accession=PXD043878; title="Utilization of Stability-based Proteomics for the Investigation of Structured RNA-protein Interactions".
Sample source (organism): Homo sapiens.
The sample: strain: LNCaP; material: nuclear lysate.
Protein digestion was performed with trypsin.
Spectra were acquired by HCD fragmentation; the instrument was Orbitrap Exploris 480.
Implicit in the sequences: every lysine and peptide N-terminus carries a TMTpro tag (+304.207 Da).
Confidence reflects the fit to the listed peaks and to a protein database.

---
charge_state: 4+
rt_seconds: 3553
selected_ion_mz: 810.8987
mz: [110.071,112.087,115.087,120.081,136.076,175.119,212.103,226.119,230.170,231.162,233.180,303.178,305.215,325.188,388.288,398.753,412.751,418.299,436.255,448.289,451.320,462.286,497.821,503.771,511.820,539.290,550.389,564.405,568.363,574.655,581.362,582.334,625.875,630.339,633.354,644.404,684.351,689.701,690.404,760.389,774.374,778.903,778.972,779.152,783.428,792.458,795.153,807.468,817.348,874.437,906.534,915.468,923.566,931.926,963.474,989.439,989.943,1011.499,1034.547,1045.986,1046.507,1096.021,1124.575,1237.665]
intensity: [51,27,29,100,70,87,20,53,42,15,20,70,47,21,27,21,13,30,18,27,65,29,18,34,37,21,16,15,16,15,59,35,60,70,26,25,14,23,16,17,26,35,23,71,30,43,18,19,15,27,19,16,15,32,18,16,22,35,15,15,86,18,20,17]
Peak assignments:
112.087 R-NH3 immonium
120.081 F immonium
136.076 Y immonium
175.119 y1
231.162 b1^2
305.215 cleaved tag
325.188 internal-PQV
412.751 b4^2
462.286 b5^2
511.820 b6^2
568.363 b7^2
574.655 b12^3
625.875 b8^2
630.339 y5
644.404 b3-NH3
783.428 b11^2
807.468 b4-NH3
906.534 b5-NH3
923.566 b5
963.474 y8
1046.507 y9-CH4SO
Possible identities:
#1 RVTYVVLDEADRM[Oxidation]FDM[Oxidation]GFEPQVMR, 0.99
Calculated mass: 3239.5738 Da | Share of listed intensity explained: 40% | Backbone bonds with an ion: 11 of 23 | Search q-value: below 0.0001 | Species: Homo sapiens